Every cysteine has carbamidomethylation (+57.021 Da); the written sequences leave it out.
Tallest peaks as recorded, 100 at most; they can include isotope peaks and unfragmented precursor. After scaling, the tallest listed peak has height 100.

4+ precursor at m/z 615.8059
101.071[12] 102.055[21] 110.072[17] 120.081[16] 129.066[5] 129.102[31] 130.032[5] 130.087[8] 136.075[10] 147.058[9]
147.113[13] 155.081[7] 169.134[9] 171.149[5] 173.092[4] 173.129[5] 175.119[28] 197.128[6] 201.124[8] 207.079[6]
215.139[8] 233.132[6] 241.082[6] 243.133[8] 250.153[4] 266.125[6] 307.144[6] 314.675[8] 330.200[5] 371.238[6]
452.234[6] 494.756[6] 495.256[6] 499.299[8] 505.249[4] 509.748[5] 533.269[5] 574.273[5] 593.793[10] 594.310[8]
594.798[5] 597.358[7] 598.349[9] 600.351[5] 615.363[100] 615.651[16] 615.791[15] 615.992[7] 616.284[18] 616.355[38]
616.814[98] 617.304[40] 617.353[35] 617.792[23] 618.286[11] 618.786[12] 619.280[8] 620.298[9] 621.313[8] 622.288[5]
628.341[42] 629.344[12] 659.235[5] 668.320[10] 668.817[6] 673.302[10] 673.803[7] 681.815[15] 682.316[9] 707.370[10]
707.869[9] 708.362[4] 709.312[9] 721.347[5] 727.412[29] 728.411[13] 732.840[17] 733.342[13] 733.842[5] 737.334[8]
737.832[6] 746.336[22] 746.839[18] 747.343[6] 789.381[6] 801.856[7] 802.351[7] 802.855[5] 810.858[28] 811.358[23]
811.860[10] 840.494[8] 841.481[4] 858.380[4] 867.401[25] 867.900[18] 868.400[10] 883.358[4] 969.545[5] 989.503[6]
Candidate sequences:
1) RTIQEVLEEQSEDEDREAKR	very high, 99%
Mass error: +2.3 ppm | Explained intensity: 37% | Source protein: DNA ligase 1 (LIG1, P18858) | Residues: 131-150 | Observed mass: 2459.194 Da | Residues the ladder does not order: R1-I3, E14-D15, R16-K19
Explained peaks: 628.34: b5, 727.41: b6, 810.86: y13²⁺, 175.12: y1, 867.40: y14²⁺, 617.79: y10²⁺, 811.36: y13²⁺ isotope, 746.34: y12²⁺, 102.06: immonium E, 867.90: y14²⁺ isotope, 746.84: y12²⁺ isotope, 681.82: y11²⁺, 728.41: b6 isotope, 629.34: b5 isotope, 101.07: immonium Q, 811.86: y13²⁺ 2nd isotope, 868.40: y14²⁺ 2nd isotope, 673.30: y11-NH3²⁺, 682.32: y11²⁺ isotope, 840.49: b7, 737.33: y12-H2O²⁺, 499.30: b4, 314.68: b5²⁺, 801.86: y13-H2O²⁺, 673.80: y11-NH3²⁺ isotope, 802.35: y13-H2O²⁺ isotope, 747.34: y12²⁺ 2nd isotope, 371.24: b3, 737.83: y12-H2O²⁺ isotope, 452.23: y7²⁺, 969.55: b8, 574.27: y9²⁺, 802.86: y13-H2O²⁺ 2nd isotope, 330.20: y5²⁺, 600.35: a5, 509.75: y8²⁺, 250.15: b4²⁺

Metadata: Sample: Homo sapiens. Sample details: strain: primary erythroid progenitor (CFU-E) cells; material: whole cell lysate; clinical group: healthy donor; treatment: unstimulated, growth factor deprived; method: label-free LC-MS/MS, Q Exactive. Protein cleavage by trypsin. Method used for fragmentation: HCD.